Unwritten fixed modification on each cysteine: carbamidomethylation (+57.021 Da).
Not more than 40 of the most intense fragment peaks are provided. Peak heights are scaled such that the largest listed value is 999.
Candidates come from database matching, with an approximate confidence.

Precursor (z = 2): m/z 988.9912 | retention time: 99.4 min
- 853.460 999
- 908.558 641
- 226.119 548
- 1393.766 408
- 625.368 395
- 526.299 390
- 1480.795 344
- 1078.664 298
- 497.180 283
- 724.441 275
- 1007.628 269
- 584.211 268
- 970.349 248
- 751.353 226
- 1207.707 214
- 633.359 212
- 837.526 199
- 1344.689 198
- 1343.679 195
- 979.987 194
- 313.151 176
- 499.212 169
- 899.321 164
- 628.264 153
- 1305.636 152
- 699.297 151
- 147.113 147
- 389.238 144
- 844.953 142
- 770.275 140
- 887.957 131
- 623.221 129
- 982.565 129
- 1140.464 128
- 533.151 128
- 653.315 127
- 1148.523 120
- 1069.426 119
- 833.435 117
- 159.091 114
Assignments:
| m/z | ion |
|---|---|
| 147.113 | y1 |
| 226.119 | int. PQ |
| 313.151 | int. PQS |
| 389.238 | y3 |
| 497.180 | b4 |
| 499.212 | int. PQSGE |
| 526.299 | y4 |
| 584.211 | b5 |
| 623.221 | b6-H2O |
| 625.368 | y5 |
| 724.441 | y6 |
| 770.275 | b7 |
| 837.526 | y7 |
| 844.953 | y16-NH3(2+) |
| 853.460 | y16(2+) |
| 899.321 | b8 |
| 908.558 | y8 |
| 970.349 | b9 |
| 979.987 | p-H2O(2+) |
| 1007.628 | y9 |
| 1069.426 | b10 |
| 1078.664 | y10 |
| 1140.464 | b11 |
| 1207.707 | y11 |
| 1393.766 | y13 |
| 1480.795 | y14 |
Likeliest peptide: [Gln->pyro-Glu]-QCPQSGEEAVALVVHLEK
Conf.: confident
Competing matches: -
Modified residues: cyclisation to pyroglutamate on the N-terminus
From protein: Zinc finger protein with KRAB and SCAN domains 2 (ZKSCAN2, Q63HK3)
Order not shown by the fragments: Q1-C2, P3-Q4, G6-E7, L16-E17

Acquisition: The sample was taken from Homo sapiens. The proteins were cleaved with trypsin. Fragmentation used: HCD.